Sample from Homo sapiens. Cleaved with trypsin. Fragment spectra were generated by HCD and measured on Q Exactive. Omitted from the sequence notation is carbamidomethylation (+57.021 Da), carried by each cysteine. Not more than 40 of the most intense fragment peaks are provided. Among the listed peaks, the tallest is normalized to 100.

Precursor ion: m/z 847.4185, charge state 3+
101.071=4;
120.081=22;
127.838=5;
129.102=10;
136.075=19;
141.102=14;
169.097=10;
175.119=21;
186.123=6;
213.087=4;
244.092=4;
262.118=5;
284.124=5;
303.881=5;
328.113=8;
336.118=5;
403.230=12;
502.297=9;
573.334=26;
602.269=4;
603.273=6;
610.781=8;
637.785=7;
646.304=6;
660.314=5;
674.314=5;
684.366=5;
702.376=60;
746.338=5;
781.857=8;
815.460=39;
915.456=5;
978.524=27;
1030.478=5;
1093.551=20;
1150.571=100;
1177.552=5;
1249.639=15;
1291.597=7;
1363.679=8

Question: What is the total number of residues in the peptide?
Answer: Residues: 22.

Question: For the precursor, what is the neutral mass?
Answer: By the relation M = (m/z − 1.00728) × 3, M is 2539.234 Da.

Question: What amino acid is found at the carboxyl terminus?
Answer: Arginine (R)

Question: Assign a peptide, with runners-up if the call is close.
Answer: APN[Deamidated]DFKLQDFNVGDYIEAVLDR [very strong, 98%]

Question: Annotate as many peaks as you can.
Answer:
175.119 y1
403.230 y3
502.297 y4
573.334 y5
702.376 y6
815.460 y7
978.524 y8
1093.551 y9
1150.571 y10
1249.639 y11
1363.679 y12
169.097 b2
284.124 b3
674.314 b6
915.456 b8
1030.478 b9
1177.552 b10
1291.597 b11
646.304 b11++
781.857 b14++
684.366 y6-H2O
637.785 b11-NH3++
141.102 a2
213.087 internal PN[Deamidated]
244.092 internal QD
262.118 internal FN
328.113 internal PN[Deamidated]D
336.118 internal GDY
603.273 internal PN[Deamidated]DFK
101.071 immonium Q
120.081 immonium F
136.075 immonium Y

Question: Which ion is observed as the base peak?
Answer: The signal at m/z 1150.571 is annotated y10: the last 10 residues (GDYIEAVLDR), charge 1+.

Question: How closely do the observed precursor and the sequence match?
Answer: Taking 847.4150 as the calculated m/z, the error equals +4.2 ppm.